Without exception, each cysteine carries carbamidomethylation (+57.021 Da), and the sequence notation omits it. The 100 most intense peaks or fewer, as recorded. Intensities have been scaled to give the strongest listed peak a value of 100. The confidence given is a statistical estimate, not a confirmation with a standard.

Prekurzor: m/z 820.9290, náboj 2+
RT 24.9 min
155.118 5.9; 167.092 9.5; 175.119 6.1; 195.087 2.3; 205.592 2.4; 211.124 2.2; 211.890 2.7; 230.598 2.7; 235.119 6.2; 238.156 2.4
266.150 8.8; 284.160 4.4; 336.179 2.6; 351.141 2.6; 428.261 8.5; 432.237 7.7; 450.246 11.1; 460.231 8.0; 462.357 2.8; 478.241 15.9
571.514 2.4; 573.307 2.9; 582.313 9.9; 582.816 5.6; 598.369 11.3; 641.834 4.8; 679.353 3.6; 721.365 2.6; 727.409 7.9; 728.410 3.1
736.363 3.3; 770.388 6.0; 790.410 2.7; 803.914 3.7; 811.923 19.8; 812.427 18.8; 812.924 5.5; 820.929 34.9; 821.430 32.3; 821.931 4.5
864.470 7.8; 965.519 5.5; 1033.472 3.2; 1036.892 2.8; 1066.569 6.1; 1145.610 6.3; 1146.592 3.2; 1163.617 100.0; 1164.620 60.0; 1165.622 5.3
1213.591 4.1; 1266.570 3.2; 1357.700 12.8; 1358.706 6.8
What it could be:
1. (+42.01)-LQGHPTTHEGLPGVR (0.80)
Neutral mass: 1639.843 Da
Identified fragments:
167.092: internal GH-28
175.119: y1
195.087: internal GH
235.119: internal HP
266.150: b2-18
284.160: b2
428.261: y4
450.246: a4
460.231: b4-18
478.241: b4
573.307: y11-18^2+
582.313: y11^2+
582.816: y11^2+ isotope
598.369: y6
641.834: y12-18^2+
679.353: y13^2+
727.409: y7
728.410: y7 isotope
811.923: prec-18^2+
812.427: prec-18^2+ isotope
812.924: prec-18^2+ 2nd isotope
820.929: prec^2+
821.430: prec^2+ isotope
821.931: prec^2+ 2nd isotope
864.470: y8
965.519: y9
1066.569: y10
1145.610: y11-18
1146.592: y11-17
1163.617: y11
1164.620: y11 isotope
1165.622: y11 2nd isotope
1213.591: b11
1357.700: y13
1358.706: y13 isotope

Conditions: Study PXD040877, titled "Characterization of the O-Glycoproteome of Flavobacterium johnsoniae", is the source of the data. The analysed material came from Flavobacterium johnsoniae UW101. Sample conditions: strain: UW101; extract: SDS-PAGE gel bands, trypsin digest. The peptides come from proteins digested with trypsin. The mass spectrometer used for acquisition was Orbitrap Fusion Lumos.